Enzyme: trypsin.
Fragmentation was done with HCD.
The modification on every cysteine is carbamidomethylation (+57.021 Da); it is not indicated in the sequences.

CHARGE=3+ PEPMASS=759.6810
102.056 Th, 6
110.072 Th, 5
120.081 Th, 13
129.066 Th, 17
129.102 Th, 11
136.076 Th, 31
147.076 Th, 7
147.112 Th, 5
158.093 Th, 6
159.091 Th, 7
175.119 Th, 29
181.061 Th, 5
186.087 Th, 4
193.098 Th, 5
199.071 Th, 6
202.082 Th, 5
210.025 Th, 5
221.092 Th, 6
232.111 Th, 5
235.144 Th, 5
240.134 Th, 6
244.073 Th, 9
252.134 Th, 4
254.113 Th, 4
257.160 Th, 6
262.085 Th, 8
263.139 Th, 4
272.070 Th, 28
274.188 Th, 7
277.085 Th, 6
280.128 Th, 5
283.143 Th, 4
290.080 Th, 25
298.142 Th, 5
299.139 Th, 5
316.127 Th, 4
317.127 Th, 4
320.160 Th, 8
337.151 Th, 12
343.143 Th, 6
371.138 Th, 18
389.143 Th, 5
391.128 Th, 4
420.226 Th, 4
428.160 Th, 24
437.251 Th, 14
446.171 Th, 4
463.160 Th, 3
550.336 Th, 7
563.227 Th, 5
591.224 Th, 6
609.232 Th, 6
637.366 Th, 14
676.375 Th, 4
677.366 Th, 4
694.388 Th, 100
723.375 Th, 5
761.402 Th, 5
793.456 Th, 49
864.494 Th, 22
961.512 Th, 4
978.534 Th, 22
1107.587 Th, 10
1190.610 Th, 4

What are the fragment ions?
- y1 +R, 175.119
- y2 +V, 274.188
- y3 +Y, 437.251
- y4 +L, 550.336
- y5 +S, 637.366
- y6 +G, 694.388
- y7 +V, 793.456
- y8 +A, 864.494
- y9 +N, 978.534
- y10 +E, 1107.587
- b2 +EC, 290.080
- b4 +VG, 446.171
- b5 +Y, 609.232
- y1-NH3, 158.093
- y2-NH3, 257.160
- y3-NH3, 420.226
- y6-H2O, 676.375
- y6-NH3, 677.366
- y9-NH3, 961.512
- y11-CH4SO, 1190.610
- b2-H2O, 272.070
- b3-H2O, 371.138
- b4-H2O, 428.160
- b5-H2O, 591.224
- a1, 102.056
- a2, 262.085
- internal NA, 186.087
- internal GY-CO, 193.098
- internal NS, 202.082
- internal GY, 221.092
- internal YV-CO, 235.144
- internal YV, 263.139
- internal M[Oxidation]E, 277.085
- internal NSN, 316.127
- internal CVG, 317.127
- internal VGY, 320.160
- internal NM[Oxidation]E, 391.128
- internal NSNM[Oxidation], 463.160
- immonium Y, 136.076

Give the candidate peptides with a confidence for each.
1) ECVGYVNSNM[Oxidation]ENAVGSLYVR	near certain, 99%

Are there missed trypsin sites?
Missed cleavages: none.

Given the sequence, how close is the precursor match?
Theoretical m/z = 759.6807, thus error = +0.4 ppm.